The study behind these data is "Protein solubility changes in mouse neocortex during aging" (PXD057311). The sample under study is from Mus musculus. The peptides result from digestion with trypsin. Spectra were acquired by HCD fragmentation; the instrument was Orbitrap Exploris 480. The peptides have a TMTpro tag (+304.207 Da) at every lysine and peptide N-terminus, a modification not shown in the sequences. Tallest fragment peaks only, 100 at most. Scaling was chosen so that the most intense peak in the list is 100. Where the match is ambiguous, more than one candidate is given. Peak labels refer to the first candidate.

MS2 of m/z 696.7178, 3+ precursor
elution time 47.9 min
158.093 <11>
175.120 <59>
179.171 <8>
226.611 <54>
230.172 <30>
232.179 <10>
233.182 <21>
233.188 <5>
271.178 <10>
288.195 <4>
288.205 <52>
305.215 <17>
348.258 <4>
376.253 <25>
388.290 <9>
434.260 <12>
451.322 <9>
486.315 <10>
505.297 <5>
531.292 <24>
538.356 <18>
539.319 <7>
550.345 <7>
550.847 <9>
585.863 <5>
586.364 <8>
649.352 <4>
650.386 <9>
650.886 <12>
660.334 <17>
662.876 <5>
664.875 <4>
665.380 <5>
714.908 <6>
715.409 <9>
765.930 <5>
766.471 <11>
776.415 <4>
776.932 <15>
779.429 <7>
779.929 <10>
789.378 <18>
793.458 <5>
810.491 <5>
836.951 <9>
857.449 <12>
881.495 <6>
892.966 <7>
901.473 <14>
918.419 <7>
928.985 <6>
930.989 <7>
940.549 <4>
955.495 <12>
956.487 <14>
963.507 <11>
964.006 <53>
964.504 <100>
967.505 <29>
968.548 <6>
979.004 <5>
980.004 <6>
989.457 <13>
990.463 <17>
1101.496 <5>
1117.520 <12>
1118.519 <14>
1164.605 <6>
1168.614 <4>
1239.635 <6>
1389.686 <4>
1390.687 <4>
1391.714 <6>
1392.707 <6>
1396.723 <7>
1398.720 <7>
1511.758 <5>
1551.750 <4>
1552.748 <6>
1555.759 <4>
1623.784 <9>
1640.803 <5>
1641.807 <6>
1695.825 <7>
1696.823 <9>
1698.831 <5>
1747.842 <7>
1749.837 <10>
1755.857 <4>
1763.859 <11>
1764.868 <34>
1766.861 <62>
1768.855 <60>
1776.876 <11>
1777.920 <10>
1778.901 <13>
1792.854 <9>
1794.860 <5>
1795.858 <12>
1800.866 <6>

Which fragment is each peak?
y1-NH3 158.093 | y1 175.120 | y2-NH3 271.178 | y2 288.205 | intact tag 305.215 | a1 348.258 | b1 376.253 | b3 2+ 486.315 | y4 531.292 | b2 539.319 | b4 2+ 550.345 | b4 2+ isotope 550.847 | b5 2+ 585.863 | b6 2+ 650.386 | b6 2+ isotope 650.886 | y5 660.334 | b7 2+ 714.908 | b7 2+ isotope 715.409 | b8 2+ 779.429 | b8 2+ isotope 779.929 | y6 789.378 | y7 918.419 | y8 989.457 | y9 1117.520 | y9 isotope 1118.519

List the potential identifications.
- AYKQAEEENELR (prob. 0.99)

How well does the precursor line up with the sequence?
A theoretical m/z of 696.7121 puts the error at +8.2 ppm.

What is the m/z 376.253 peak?
Peak at m/z 376.253, assigned b1: the first residue (A), charge 1+.